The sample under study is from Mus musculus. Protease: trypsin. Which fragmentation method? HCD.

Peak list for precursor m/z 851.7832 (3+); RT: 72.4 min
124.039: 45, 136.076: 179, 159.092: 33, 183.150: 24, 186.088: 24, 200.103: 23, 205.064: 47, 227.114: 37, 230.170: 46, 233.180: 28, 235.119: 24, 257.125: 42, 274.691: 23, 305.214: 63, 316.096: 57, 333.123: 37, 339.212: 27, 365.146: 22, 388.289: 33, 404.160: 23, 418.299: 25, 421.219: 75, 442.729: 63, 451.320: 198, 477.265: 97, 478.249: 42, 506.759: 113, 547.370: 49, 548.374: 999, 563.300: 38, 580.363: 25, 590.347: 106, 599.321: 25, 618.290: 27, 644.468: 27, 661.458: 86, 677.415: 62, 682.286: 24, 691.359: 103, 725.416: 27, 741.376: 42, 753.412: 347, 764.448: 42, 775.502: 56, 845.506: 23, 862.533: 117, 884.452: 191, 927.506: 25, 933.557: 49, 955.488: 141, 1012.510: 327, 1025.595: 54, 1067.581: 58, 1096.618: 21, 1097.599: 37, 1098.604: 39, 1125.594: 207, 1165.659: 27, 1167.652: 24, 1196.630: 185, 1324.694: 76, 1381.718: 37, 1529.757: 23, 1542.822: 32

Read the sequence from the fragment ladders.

The 3+ precursor at m/z 851.7832 corresponds to a neutral mass of 2552.328 Da.

Series: y; read from: C-terminus; start: water plus a proton (19.018):
y1 451.320: +432.302 = K(+304.21)
y2 548.374: +97.054 = P
y3 661.458: +113.084 = L/I
y4 775.502: +114.044 = N
y5 862.533: +87.031 = S
y6 1025.595: +163.062 = Y
Interval from the last y ion to the full peptide (MH+): 1527.74 = unidentified residues

b ions read from the N-terminal end; the starting point is a proton (1.007):
b2 477.265: +476.258 = maybe D + G, after taking off the terminal +304.21; order not shown
b3 590.347: +113.082 = L/I
b4 753.412: +163.065 = Y
b5 884.452: +131.040 = M
b6 955.488: +71.036 = A
b7 1012.510: +57.022 = G
b8 1125.594: +113.084 = L/I
b9 1196.630: +71.036 = A
b10 1324.694: +128.064 = Q
b11 1381.718: +57.024 = G

Joining the ladders at b 1381.718 and y 1025.595: 147.03 = M(+15.99)

Combined: <476.258>LYMAGLAQGM(ox)YSNLPK(tmtpro). These steps give only the mass of each gap. I and L are not distinguished.

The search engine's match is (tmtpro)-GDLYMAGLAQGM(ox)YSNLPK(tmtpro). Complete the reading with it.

(tmtpro)-GD accounts for the 476.258 gap (calc. 476.256).
The peptide's calculated mass is 2552.326 Da.

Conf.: 0.99
Explained peaks: 451.320 is y1+; 548.374 is y2+; 274.691 is y2++; 661.458 is y3+; 775.502 is y4+; 862.533 is y5+; 1025.595 is y6+; 477.265 is b2+; 590.347 is b3+; 753.412 is b4+; 884.452 is b5+; 955.488 is b6+; 1012.510 is b7+; 1125.594 is b8+; 1196.630 is b9+; 1324.694 is b10+; 1381.718 is b11+; 845.506 is y5-NH3+; 1165.659 is y8-CH4SO+; 725.416 is a4+; 1097.599 is a8+; 186.088 is int(QG); 200.103 is int(AQ); 205.064 is int(GM(ox)); 257.125 is int(AQG); 333.123 is int(QGM(ox)); 365.146 is int(YSN); 404.160 is int(AQGM(ox)); 136.076 is Imm-Y; 305.214 is whole tag; 1098.604 is a8+ isotope